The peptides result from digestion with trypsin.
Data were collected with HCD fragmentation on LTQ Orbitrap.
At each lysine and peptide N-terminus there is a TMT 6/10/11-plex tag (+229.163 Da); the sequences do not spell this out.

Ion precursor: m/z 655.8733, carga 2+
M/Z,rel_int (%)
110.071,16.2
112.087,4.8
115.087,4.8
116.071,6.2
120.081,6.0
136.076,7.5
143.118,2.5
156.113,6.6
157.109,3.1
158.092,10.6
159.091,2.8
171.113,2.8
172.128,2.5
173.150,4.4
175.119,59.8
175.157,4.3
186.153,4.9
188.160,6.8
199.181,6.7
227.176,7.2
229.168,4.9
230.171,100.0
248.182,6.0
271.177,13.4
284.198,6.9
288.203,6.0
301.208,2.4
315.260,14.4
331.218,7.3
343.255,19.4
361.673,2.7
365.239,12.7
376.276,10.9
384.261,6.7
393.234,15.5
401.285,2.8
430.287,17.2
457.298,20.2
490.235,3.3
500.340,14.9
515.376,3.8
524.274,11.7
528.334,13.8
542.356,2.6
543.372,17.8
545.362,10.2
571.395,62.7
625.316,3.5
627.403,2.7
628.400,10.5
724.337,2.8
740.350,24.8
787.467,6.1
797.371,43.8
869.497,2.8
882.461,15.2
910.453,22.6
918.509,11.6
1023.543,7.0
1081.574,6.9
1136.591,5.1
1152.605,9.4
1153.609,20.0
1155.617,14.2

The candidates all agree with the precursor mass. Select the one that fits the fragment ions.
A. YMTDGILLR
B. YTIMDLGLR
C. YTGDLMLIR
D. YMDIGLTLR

YMTDGILLR, candidate A. b and y ions matched to peaks: 13 for A, 5 for B, 7 for C and 7 for D.

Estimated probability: 0.99
Labelled peaks: 112.087 imm(R-17), 136.076 imm(Y), 143.118 int GI-28, 157.109 y1-18, 158.092 y1-17, 171.113 int GI, 175.119 y1, 199.181 int IL-28, 227.176 int IL, 230.171 intact tag, 271.177 y2-17, 284.198 int GIL, 288.203 y2, 365.239 a1, 384.261 y3-17, 393.234 b1, 401.285 y3, 524.274 b2, 571.395 y5, 625.316 b3, 740.350 b4, 787.467 y7, 797.371 b5, 882.461 a6, 910.453 b6, 918.509 y8, 1023.543 b7